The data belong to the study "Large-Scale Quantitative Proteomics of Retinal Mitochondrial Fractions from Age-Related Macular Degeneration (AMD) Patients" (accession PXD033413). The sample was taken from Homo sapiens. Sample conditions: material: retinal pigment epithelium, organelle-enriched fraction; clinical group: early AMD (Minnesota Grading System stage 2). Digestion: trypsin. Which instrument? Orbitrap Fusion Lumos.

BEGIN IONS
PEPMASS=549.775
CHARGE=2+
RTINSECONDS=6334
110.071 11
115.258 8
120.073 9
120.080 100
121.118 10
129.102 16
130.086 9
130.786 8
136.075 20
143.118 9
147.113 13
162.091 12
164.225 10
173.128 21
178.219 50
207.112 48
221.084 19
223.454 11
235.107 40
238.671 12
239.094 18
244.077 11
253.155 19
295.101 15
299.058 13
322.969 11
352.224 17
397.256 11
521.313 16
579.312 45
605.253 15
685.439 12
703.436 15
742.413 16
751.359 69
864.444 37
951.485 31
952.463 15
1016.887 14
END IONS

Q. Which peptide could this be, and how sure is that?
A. FSLGDFGDLK (prob. 0.99)

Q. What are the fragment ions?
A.
120.08 → immonium F
751.36 → y7
207.11 → a2
579.31 → y5
235.11 → b2
864.44 → y8
951.49 → y9
129.10 → y1-H2O
147.11 → y1
130.09 → y1-NH3

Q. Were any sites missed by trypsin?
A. None.

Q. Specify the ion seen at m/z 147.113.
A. You are looking at y1 at m/z 147.113, which corresponds to the last residue (K), charge 1+.

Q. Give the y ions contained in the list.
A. y1, y5, y7, y8 and y9.

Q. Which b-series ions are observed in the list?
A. b2.